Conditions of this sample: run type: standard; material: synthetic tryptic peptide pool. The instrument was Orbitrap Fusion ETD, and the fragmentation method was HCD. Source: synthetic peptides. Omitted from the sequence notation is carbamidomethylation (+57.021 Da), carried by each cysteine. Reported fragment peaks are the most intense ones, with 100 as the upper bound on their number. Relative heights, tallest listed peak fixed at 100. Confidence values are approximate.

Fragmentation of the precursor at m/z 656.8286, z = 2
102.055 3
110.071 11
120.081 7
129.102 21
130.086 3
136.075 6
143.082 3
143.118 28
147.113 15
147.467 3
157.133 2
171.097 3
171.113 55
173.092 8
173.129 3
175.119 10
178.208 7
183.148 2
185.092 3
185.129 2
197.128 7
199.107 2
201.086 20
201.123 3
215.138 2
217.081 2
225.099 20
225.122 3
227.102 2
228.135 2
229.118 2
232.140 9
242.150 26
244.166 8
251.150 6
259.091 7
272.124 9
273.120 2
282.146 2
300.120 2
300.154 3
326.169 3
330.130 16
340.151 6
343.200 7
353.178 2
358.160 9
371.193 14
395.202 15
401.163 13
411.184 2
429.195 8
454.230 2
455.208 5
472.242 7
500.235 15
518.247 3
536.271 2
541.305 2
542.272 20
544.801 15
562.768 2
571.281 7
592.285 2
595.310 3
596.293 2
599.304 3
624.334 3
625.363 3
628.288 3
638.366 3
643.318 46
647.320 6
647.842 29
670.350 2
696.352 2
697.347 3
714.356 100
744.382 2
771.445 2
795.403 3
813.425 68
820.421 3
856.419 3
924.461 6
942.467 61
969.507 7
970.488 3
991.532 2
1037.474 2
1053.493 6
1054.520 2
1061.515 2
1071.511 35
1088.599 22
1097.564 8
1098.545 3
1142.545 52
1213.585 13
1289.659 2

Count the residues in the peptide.
12 residues long.

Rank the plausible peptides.
- VAAEEVATFYGR - confident, 99%

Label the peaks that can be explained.
175.119 -> y1, 232.140 -> y2, 395.202 -> y3, 542.272 -> y4, 643.318 -> y5, 714.356 -> y6, 813.425 -> y7, 942.467 -> y8, 1071.511 -> y9, 1142.545 -> y10, 1213.585 -> y11, 171.113 -> b2, 242.150 -> b3, 371.193 -> b4, 500.235 -> b5, 599.304 -> b6, 696.352 -> y6-H2O, 924.461 -> y8-H2O, 1053.493 -> y9-H2O, 562.768 -> y10-H2O++, 353.178 -> b4-H2O, 143.118 -> a2, 343.200 -> a4, 472.242 -> a5, 143.082 -> int(AA), 173.092 -> int(AT), 201.086 -> int(AE), 201.123 -> int(EV-CO), 229.118 -> int(EV), 259.091 -> int(EE), 272.124 -> int(AAE), 282.146 -> int(EVA-H2O), 300.154 -> int(EVA), 330.130 -> int(AEE), 340.151 -> int(EEV-H2O), 358.160 -> int(EEV), 401.163 -> int(AAEE), 429.195 -> int(AEEV), 102.055 -> imm. E, 120.081 -> imm. F, 136.075 -> imm. Y

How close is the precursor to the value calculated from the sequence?
Calculated m/z 656.8302 implies an error of -2.5 ppm.

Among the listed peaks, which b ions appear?
b2, b3, b4, b5 and b6.

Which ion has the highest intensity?
Ion y6 is the peak at m/z 714.356: the last 6 residues (ATFYGR), charge 1+.